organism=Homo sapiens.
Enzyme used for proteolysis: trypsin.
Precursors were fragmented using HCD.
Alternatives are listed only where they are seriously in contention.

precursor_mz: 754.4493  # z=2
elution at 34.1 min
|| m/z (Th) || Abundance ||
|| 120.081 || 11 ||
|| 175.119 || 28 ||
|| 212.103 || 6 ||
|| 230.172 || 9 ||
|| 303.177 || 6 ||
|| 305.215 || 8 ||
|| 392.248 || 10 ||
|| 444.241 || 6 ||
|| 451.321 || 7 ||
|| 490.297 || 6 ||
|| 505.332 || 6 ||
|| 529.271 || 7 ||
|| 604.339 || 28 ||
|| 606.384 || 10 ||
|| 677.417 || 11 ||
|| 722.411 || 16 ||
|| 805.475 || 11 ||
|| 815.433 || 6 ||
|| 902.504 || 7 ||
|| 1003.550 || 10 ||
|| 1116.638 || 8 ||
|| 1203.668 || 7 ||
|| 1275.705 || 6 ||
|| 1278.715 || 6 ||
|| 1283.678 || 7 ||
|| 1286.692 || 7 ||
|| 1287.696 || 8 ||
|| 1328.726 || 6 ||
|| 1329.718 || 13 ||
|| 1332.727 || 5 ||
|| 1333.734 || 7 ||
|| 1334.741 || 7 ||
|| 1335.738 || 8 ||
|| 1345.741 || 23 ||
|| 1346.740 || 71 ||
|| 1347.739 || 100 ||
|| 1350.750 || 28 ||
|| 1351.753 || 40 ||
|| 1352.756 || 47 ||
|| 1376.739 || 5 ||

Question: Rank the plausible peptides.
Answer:
1. (+304.21)-SLTAQQSSLIR [strong]

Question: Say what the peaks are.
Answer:
175.119  y1 +R
902.504  y8
1003.550  y9 +T
1116.638  y10 +L
392.248  b1 +(+304.21)-S
505.332  b2 +L
606.384  b3 +T
677.417  b4 +A
805.475  b5 +Q
1203.668  b9-NH3
305.215  intact tag